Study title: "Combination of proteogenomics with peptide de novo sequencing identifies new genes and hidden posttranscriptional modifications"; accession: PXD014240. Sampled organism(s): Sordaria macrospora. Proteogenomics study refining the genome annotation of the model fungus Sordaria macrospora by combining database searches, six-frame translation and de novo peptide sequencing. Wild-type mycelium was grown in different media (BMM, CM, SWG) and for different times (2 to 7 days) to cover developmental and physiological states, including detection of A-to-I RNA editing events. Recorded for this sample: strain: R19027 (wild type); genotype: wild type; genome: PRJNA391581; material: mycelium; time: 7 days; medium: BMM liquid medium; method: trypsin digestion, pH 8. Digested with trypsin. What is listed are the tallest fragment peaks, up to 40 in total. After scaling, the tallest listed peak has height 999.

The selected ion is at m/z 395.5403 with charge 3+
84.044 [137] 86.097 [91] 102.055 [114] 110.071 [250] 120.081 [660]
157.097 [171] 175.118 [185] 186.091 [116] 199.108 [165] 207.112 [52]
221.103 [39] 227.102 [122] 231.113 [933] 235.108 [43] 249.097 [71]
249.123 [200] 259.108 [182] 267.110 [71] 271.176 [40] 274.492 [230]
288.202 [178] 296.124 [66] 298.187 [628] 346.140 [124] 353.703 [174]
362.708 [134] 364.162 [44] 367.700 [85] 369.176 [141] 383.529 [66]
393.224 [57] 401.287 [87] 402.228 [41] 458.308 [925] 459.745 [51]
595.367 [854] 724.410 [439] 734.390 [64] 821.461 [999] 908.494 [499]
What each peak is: y1 = 175.118, y2 = 288.202, y3 = 401.287, y4 = 458.308, y5 = 595.367, y5++ = 298.187, y6 = 724.410, y6++ = 362.708, y7 = 821.461, y7+++ = 274.492, y8 = 908.494, y2-NH3 = 271.176, y6-H2O++ = 353.703, y7-H2O++ = 402.228, b2-H2O = 259.108, b3-H2O = 346.140, a1 = 102.055, a2 = 249.123, int(PE-CO) = 199.108, int(FS-CO) = 207.112, int(PE) = 227.102, int(FS) = 235.108, int(EH-H2O) = 249.097, int(EH) = 267.110, int(PEH) = 364.162, Imm-E-H2O = 84.044, Imm-L/I = 86.097, Imm-H = 110.071, Imm-F = 120.081
Peptide: EFSPEHGIIR (0.99)
Modifications: none; Chemical formula: C53H81N15O16; Theoretical neutral mass: 1183.5986 Da; Bonds covered: 8 of 9; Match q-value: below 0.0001; Protein: AAA+ ATPase domain-containing protein (SMACR_02851, A0A8S8ZX32); Organism: Sordaria macrospora; Residues whose order the peaks leave open: E1-F2